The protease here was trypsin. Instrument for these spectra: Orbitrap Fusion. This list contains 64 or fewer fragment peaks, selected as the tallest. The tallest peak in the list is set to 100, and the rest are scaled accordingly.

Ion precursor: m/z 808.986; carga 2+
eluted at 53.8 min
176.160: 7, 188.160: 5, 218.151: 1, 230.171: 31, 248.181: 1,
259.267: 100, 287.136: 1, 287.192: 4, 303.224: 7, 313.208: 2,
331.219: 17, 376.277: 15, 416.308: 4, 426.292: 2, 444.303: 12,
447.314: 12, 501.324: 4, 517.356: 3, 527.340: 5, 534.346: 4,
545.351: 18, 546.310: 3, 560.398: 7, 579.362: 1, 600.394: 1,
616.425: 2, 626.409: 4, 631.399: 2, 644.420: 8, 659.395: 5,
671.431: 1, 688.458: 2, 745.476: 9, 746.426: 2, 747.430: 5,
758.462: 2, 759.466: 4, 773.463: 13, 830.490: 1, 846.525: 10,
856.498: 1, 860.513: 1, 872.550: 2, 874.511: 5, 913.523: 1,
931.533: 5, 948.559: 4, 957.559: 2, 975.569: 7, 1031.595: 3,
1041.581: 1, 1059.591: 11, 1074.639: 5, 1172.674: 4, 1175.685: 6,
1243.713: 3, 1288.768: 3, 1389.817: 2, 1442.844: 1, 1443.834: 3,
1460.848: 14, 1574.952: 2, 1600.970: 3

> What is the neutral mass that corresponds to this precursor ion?
1615.957 Da, where the mass equals 2 times (m/z − 1.00728).

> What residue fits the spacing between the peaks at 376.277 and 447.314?
Observed difference: 71.037. Matching residue: alanine (A). Residue mass: 71.037.

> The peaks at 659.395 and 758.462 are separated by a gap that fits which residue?
Gap: 99.067 | Match: valine (V) | Residue mass: 99.068

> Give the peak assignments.
376.277 (y1 +K(tmt)), 447.314 (y2 +A), 534.346 (y3 +S), 746.426 (y5 +PD), 331.219 (b1 +(tmt)-T), 546.310 (b4 +ASG), 659.395 (b5 +I), 758.462 (b6 +V), 303.224 (a1), 631.399 (a5), 230.171 (intact tag)

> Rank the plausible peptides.
(tmt)-TASGIVLPDSAK(tmt) 0.99

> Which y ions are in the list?
y1, y2, y3 and y5.

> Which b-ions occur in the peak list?
b1, b4, b5 and b6.

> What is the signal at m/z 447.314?
The signal at m/z 447.314 corresponds to y2, namely the last 2 residues (AK), charge 1+.